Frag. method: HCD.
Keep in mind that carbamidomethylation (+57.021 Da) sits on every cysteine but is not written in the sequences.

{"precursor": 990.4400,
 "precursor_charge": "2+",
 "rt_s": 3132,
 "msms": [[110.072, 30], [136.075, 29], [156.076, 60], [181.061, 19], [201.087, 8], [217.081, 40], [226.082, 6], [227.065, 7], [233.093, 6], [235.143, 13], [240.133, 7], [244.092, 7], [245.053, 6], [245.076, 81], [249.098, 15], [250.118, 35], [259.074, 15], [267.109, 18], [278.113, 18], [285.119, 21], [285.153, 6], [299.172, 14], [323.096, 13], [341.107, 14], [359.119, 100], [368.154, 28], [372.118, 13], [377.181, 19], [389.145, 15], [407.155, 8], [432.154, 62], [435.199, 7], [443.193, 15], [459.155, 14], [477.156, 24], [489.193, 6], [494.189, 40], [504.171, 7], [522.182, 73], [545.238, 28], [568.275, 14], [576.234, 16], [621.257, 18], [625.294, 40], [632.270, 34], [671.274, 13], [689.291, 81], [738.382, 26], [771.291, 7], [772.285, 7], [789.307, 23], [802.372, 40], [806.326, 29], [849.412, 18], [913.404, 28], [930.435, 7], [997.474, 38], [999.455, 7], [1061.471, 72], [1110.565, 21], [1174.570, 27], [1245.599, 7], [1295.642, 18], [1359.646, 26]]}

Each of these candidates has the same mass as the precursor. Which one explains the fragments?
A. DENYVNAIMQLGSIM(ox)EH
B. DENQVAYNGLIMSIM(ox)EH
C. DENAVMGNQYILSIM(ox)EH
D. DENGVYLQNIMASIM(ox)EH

A fits best. b and y ions matched in the spectrum: 15 for A, 7 for B, 7 for C and 8 for D.

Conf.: very strong, 99%
Fragment ions:
immonium H 110.072
immonium Y 136.075
y1 156.076
a2 217.081
int EN-H2O 226.082
b2-H2O 227.065
int EN 244.092
b2 245.076
int NY-CO 250.118
y2-H2O 267.109
int NY 278.113
y2 285.119
int VNA 285.153
int NAI 299.172
b3-H2O 341.107
b3 359.119
y3-CH4SO 368.154
int NYV 377.181
int ENY-H2O 389.145
int ENY 407.155
y3 432.154
a4 494.189
b4-H2O 504.171
b4 522.182
y4 545.238
y5-CH4SO 568.275
y6-CH4SO 625.294
y5 632.270
y6-H2O 671.274
y6 689.291
b7-NH3 789.307
y7 802.372
b7 806.326
y8-NH3 913.404
y8 930.435
y9-CH4SO 997.474
y9 1061.471
y10-CH4SO 1110.565
y11 1245.599
y12-CH4SO 1295.642
y12 1359.646